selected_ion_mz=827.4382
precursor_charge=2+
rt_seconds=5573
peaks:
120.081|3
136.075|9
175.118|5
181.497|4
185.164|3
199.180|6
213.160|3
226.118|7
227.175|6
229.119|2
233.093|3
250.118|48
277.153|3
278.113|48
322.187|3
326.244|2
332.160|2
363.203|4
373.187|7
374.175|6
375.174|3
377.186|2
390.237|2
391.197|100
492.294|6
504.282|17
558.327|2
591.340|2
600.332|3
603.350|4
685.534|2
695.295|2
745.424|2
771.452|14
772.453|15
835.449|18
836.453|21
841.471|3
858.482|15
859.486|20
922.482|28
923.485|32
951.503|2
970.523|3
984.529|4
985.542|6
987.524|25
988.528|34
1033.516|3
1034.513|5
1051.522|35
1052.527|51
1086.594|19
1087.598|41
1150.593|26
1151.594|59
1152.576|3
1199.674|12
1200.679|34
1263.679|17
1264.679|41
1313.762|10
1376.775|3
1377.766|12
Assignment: NYLLVESPM[Oxidation]VGLFR [99%]
Protein: Lipoyl-binding domain-containing protein (KIW84_021018, A0A9D5B838)
Taxon: Pisum sativum
Measured neutral mass: 1652.862 Da
Explained peaks: 391.197 is b3 | 250.118 is a2 | 278.113 is b2 | 1051.522 is y9 | 923.485 is y8 M+1 | 922.482 is y8 | 1150.593 is y10 | 987.524 is y9-CH4SO | 1086.594 is y10-CH4SO | 835.449 is y7 | 504.282 is b4 | 1263.679 is y11 | 858.482 is y8-CH4SO | 771.452 is y7-CH4SO | 1199.674 is y11-CH4SO | 136.075 is imm. Y | 373.187 is b3-H2O | 199.180 is internal-LL-CO | 374.175 is b3-NH3 | 492.294 is y4 | 227.175 is internal-LL | 175.118 is y1 | 363.203 is a3 | 603.350 is b5 | 185.164 is internal-LV-CO | 322.187 is y2 | 277.153 is internal-YL | 1033.516 is y9-H2O | 213.160 is internal-LV | 120.081 is imm. F | 390.237 is internal-YLL | 229.119 is internal-VE | 326.244 is internal-LLV

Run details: The sample was taken from Lathyrus oleraceus. The sample: material: chloroplast membrane fraction; extract: sucrose gradient membrane fraction, in-gel tryptic digest. The peptides result from digestion with trypsin. Recorded on Orbitrap Eclipse.